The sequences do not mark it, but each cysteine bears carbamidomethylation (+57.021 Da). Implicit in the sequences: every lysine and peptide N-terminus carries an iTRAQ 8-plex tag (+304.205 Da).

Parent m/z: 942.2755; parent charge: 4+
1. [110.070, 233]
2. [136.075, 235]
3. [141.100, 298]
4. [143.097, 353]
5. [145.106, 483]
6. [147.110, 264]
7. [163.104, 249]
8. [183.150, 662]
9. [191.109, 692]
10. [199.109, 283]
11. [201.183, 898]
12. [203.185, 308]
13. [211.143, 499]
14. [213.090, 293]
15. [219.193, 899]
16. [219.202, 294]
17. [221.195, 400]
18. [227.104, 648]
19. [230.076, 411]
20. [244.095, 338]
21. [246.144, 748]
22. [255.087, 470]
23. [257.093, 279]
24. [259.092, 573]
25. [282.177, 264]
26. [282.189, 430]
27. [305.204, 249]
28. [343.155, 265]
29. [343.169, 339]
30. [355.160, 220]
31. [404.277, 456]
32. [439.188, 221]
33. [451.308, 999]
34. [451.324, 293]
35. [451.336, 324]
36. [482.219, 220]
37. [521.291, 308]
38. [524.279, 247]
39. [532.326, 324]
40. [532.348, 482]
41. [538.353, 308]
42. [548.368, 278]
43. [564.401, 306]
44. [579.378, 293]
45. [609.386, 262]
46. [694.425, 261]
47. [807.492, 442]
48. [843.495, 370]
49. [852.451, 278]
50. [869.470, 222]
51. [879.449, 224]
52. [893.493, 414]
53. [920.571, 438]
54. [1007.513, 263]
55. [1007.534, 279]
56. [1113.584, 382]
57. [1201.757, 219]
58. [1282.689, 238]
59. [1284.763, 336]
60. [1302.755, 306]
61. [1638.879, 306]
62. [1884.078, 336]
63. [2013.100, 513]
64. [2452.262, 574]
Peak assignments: 451.324: y1, 579.378: y2, 807.492: y4, 920.571: y5, 1201.757: y8, 521.291: b2, 852.451: b5, 1284.763: b6, 1638.879: b9, 893.493: b10++, 1007.534: b12++, 1113.584: b14++, 2452.262: b16
Potential peptides: {"SEIMSKPEQFVEPDPELPLALLDQK": "99%"}
Chemical formula: C149[13C]21H277N38[15N]3O51S
Monoisotopic mass: 3765.0678 Da
Mass error: +1.3 ppm
Intensity explained: 19%
Bond coverage: 13 of 24
Source protein: 5'-nucleotidase domain-containing protein (Ahy_A01g000554, A0A445EKR7)
Location: 320-344
Measured neutral mass: 3765.073 Da

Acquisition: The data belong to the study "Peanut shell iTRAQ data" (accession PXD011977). The sample originates from Arachis hypogaea. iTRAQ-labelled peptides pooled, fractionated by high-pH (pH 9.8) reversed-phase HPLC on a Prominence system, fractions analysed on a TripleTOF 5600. The sample: run type: fraction series; material: shell; extract: high-pH reversed-phase peptide fraction; itraq channels: mixed treatment conditions. Digestion was done with trypsin. Instrument: TripleTOF 5600.